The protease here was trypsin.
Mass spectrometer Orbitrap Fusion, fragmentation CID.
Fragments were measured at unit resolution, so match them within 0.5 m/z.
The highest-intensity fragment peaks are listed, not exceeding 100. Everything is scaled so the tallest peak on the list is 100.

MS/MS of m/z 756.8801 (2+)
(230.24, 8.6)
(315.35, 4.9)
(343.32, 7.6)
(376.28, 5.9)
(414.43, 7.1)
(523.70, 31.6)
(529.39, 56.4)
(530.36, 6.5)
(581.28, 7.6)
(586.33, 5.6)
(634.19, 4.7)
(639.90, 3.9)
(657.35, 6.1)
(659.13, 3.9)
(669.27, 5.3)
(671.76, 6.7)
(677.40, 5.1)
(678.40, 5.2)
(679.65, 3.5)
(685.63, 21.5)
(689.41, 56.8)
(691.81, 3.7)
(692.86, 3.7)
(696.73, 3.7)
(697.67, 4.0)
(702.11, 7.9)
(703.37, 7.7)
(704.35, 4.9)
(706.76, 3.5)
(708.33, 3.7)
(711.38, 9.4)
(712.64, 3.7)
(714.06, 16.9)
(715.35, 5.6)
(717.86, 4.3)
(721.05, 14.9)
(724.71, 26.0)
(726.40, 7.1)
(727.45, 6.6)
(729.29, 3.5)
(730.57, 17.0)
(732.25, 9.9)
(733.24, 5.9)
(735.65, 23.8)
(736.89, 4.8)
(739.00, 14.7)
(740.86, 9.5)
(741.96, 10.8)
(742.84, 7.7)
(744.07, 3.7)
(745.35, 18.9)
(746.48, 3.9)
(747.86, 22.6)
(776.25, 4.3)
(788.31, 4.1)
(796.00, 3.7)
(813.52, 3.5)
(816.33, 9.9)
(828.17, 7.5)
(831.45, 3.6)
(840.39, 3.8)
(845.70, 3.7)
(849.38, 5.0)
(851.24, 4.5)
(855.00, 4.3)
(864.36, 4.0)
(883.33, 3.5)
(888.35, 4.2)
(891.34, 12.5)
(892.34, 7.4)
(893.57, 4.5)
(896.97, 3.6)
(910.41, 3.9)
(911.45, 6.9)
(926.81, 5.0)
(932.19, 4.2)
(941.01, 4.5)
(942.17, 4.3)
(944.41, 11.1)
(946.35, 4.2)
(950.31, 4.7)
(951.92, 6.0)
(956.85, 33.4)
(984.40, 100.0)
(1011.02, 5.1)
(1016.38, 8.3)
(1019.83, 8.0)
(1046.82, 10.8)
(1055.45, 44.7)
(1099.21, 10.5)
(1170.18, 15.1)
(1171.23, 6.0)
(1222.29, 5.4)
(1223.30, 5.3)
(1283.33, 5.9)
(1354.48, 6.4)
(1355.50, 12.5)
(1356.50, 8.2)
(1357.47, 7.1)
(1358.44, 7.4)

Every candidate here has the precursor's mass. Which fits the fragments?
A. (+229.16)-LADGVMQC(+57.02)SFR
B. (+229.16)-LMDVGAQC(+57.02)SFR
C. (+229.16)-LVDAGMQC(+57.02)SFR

Answer: A
The matched b and y ions number 12 for A, 6 for B and 9 for C.

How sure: 0.99
Assigned peaks: b1 (343.32), b3 (529.39), b3 isotope (530.36), b4 (586.33), prec-H2O^2+ (747.86), b6 (816.33), y6 (828.17), y7-NH3 (910.41), b7 (944.41), y8 (984.40), y9 (1099.21), y10 (1170.18), y10 isotope (1171.23)